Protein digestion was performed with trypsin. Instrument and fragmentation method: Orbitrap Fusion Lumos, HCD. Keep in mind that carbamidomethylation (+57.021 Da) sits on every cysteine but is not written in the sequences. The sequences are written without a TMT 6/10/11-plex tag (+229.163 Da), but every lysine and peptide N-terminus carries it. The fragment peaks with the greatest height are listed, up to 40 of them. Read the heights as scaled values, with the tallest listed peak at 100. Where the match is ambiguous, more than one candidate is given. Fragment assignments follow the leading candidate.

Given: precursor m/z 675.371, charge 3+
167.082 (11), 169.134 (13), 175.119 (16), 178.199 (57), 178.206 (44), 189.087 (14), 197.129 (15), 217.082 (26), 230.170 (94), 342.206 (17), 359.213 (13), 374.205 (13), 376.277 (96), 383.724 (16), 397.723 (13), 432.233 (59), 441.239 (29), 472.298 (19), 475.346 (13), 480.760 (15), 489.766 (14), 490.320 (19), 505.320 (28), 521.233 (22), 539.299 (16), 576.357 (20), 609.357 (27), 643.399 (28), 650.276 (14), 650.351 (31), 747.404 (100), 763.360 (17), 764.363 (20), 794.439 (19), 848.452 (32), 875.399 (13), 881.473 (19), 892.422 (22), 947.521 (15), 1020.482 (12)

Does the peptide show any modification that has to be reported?
No, nothing to report.

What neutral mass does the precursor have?
Multiplying (m/z − 1.00728) by 3 gives a neutral mass of 2023.091 Da.

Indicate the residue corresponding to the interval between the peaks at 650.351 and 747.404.
Spacing 97.053 -> proline (P), residue mass 97.053.

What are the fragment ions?
376.277 -> y1, 490.320 -> y2, 650.351 -> y3, 747.404 -> y4, 374.205 -> y4++, 848.452 -> y5, 947.521 -> y6, 359.213 -> b1, 472.298 -> b2, 609.357 -> b3, 794.439 -> b5, 397.723 -> b5++, 881.473 -> b6, 441.239 -> b6++, 489.766 -> b7++, 539.299 -> b8++, 432.233 -> b6-H2O++, 480.760 -> b7-H2O++, 169.134 -> int PV-CO, 197.129 -> int PV, 230.170 -> cleaved tag

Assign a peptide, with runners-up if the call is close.
* ELHGQSPVVTPCNK	0.99

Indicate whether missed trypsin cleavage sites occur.
The peptide contains none.

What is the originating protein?
Cleavage and polyadenylation specificity factor subunit 6 (Cpsf6, Q6NVF9), residues 148 to 161.

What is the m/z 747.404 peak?
m/z 747.404 is due to y4, that is, the last 4 residues (PCNK), charge 1+.

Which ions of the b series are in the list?
b1, b2, b3, b5, b6, b7 and b8.